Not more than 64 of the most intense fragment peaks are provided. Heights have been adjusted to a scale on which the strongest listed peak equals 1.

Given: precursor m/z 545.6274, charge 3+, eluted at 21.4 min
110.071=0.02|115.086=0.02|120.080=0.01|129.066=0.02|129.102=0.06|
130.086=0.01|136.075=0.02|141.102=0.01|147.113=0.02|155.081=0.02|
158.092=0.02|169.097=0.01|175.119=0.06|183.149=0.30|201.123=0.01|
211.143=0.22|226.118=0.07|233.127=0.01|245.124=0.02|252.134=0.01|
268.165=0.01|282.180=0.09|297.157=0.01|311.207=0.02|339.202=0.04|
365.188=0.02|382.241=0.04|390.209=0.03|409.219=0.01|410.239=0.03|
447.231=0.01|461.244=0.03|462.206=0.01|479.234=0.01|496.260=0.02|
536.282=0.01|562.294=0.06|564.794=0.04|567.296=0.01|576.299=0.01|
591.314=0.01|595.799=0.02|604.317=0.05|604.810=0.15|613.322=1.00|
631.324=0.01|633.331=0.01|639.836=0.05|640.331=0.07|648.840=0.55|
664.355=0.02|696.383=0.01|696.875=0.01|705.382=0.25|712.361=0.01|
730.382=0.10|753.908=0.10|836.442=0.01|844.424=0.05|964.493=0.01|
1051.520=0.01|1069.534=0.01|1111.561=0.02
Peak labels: 175.119 = y1 +R, 390.209 = y4 +GAS, 461.244 = y5 +A, 562.294 = y6 +T, 633.331 = y7 +A, 730.382 = y8 +P, 844.424 = y9 +N, 536.282 = y11²⁺ +AR, 564.794 = y12²⁺ +G, 613.322 = y13²⁺ +P, 648.840 = y14²⁺ +A, 705.382 = y15²⁺ +L, 753.908 = y16²⁺ +P, 129.066 = b2 +GA, 226.118 = b3 +P, 339.202 = b4 +L, 410.239 = b5 +A, 158.092 = y1-NH3, 245.124 = y2-NH3, 1111.561 = y12-NH3, 604.317 = y13-H2O²⁺, 604.810 = y13-NH3²⁺, 639.836 = y14-H2O²⁺, 640.331 = y14-NH3²⁺, 696.383 = y15-H2O²⁺, 696.875 = y15-NH3²⁺, 311.207 = a4, 382.241 = a5, 141.102 = int(AP-CO), 155.081 = int(PG), 169.097 = int(AP), 183.149 = int(PL-CO), 211.143 = int(PL), 282.180 = int(APL), 297.157 = int(APGA), 496.260 = int(PGARN)
Call: GAPLAPGARNPATAGASR
Est. probability: 0.99
Modifications: none; Formula: C68H115N25O22; Matched intensity: 90%; Residues whose order the peaks leave open: G1-A2, A8-R9, G15-S17

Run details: Conditions of this sample: run type: standard. Ions fragmented via HCD. No biological sample was used; the peptides were synthesised.